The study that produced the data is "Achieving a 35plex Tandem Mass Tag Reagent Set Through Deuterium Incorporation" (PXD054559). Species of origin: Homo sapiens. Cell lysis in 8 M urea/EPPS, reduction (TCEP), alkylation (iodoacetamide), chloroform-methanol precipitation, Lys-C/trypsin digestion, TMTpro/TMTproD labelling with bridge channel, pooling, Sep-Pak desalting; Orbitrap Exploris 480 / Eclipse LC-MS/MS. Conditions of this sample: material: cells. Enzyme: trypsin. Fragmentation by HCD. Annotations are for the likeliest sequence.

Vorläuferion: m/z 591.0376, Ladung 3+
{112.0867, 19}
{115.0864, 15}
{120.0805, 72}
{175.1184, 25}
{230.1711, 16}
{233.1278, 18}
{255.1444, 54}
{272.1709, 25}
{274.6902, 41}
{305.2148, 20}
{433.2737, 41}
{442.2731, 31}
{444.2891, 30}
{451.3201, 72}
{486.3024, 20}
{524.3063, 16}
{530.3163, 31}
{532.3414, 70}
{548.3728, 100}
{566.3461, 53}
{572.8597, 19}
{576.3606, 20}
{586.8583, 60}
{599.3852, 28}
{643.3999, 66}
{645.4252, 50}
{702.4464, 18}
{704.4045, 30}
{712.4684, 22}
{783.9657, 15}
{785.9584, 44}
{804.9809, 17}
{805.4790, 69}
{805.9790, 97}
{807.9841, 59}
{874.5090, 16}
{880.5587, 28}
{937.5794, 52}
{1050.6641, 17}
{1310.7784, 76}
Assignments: immonium R-NH3 at 112.0867, y1 at 175.1184, y2-NH3 at 255.1444, y2 at 272.1709, tag ion at 305.2148, y4 at 486.3024, b7++ at 530.3163, b8++ at 586.8583, y5 at 599.3852, b9++ at 643.3999, b3-NH3 at 704.4045, y6 at 712.4684, b5-NH3 at 874.5090, y8 at 880.5587, y9 at 937.5794, y10 at 1050.6641, y12 at 1310.7784
Possible peptides: {"(tmtpro)-RPYLGPALLLTPR": 0.99}
Modified residues: a TMTpro tag on the N-terminus; Monoisotopic mass: 1770.0841 Da; Precursor mass error: +3.9 ppm; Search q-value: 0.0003; Protein: Retinoic acid-induced protein 1 (RAI1, Q7Z5J4); Protein positions: 1466-1478; Species: Homo sapiens